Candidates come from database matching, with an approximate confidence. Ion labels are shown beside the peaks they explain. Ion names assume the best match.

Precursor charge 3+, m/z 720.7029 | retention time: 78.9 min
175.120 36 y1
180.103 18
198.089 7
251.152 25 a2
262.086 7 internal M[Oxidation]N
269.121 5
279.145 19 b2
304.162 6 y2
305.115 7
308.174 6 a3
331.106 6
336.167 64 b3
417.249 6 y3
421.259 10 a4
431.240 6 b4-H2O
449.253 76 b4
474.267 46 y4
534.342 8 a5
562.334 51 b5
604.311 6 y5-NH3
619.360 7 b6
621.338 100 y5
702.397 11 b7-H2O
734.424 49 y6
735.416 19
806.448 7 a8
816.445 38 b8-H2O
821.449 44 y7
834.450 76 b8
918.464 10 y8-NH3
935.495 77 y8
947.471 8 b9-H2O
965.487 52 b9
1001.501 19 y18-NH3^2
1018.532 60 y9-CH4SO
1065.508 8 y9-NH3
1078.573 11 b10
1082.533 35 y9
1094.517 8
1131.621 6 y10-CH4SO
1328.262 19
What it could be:
- [Formyl]-LHGLIGTNMIM[Oxidation]NSIFGLER (90%)
Mods: formylation on the N-terminus and oxidation on M11
Elemental formula: C94H154N26O28S2
Calculated monoisotopic mass: 2159.0867 Da
Backbone bonds with an ion: 16 of 18
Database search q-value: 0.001
From protein: Cyclic di-AMP receptor B (darB, O31698)
Observed mass: 2159.087 Da

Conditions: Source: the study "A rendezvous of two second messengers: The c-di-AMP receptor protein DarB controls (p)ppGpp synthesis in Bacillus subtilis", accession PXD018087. The biological source of the sample is Bacillus subtilis subsp. subtilis str. 168. The study sought binding partners of the c-di-AMP receptor protein DarB in Bacillus subtilis. His-tagged DarB immobilised on a Ni-NTA column was incubated with B. subtilis crude extract, with an empty vector column as control. In vivo, Strep-tagged DarB or an empty vector was enriched from cells grown at low or high potassium, and co-eluting proteins were identified by LC-MS/MS of gel bands. Conditions of this sample: strain: 168; material: affinity pull-down eluate; extract: SDS-PAGE gel band, in-gel trypsin digest. Digestion: trypsin. Fragmentation technique: HCD.